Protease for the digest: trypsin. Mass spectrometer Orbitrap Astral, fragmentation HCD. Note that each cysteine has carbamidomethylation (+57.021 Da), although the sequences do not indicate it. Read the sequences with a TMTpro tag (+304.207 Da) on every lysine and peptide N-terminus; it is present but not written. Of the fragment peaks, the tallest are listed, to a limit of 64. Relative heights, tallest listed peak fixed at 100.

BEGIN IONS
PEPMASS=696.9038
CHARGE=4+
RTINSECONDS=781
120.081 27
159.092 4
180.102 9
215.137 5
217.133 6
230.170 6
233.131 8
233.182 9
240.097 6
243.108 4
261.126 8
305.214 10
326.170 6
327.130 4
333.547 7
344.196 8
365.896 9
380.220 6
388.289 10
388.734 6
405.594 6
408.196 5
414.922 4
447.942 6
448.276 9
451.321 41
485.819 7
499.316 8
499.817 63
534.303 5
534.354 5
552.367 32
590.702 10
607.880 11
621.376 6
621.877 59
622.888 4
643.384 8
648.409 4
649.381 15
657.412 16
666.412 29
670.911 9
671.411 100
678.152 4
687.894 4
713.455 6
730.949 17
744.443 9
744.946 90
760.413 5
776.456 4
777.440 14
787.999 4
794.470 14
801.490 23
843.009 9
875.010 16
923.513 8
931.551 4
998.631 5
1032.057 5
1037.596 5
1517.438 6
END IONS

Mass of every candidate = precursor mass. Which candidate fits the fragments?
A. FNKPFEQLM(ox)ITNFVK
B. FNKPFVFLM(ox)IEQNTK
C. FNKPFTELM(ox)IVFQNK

B, peptide FNKPFVFLM(ox)IEQNTK. How many b and y ions does each candidate match? 5 for A, 13 for B and 5 for C.

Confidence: almost certain
Fragment matches:
120.081: imm. F
233.131: int(LM(ox)-28)
243.108: int(QN)
261.126: int(LM(ox))
305.214: whole tag
344.196: int(PFV)
388.734: y4-18^2
408.196: int(FLM(ox))
451.321: y1
499.817: b3^2
534.354: y2-18
552.367: y2
621.877: b5^2
649.381: y3-17
666.412: y3
671.411: b6^2
744.946: b7^2
776.456: y4-18
777.440: y4-17
794.470: y4
801.490: b8^2
875.010: b9^2
923.513: y5
931.551: b10^2
998.631: b3